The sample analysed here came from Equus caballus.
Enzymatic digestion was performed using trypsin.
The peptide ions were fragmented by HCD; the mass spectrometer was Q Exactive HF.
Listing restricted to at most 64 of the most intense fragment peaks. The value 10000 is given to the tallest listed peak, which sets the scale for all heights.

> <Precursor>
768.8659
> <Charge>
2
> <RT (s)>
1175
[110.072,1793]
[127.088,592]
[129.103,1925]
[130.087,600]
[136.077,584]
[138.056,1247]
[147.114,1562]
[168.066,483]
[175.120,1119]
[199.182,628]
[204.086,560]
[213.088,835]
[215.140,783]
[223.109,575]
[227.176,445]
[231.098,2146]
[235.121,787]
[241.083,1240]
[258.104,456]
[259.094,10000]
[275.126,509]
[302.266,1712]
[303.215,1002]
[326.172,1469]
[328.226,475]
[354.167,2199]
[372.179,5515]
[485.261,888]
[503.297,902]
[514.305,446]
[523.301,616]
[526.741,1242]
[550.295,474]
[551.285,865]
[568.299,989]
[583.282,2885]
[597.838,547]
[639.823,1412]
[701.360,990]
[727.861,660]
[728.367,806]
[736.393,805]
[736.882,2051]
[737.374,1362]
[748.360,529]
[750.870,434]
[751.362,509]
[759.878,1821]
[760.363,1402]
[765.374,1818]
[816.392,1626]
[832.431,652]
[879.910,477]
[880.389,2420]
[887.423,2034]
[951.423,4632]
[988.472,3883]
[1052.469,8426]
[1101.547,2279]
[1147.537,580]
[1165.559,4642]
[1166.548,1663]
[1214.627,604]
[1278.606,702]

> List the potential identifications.
EEILTADM[Oxidation]DAERK
Match confidence: high, 99%

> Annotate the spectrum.
147.114,y1
303.215,y2
503.297,y4
880.389,y7
951.423,y8
1052.469,y9
526.741,y9(2+)
1165.559,y10
583.282,y10(2+)
639.823,y11(2+)
259.094,b2
372.179,b3
485.261,b4
129.103,y1-18
130.087,y1-17
701.360,y6-64
816.392,y7-64
887.423,y8-64
988.472,y9-64
1147.537,y10-18
551.285,y10-64(2+)
241.083,b2-18
354.167,b3-18
568.299,b5-18
231.098,a2
760.363,prec-17(2+)
199.182,internal IL-28
215.140,internal LT
227.176,internal IL
328.226,internal ILT

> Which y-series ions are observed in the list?
y1, y2, y4, y7, y8, y9, y10 and y11.

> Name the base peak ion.
Assignment for m/z 259.094: b2, i.e. the first 2 residues (EE), charge 1+.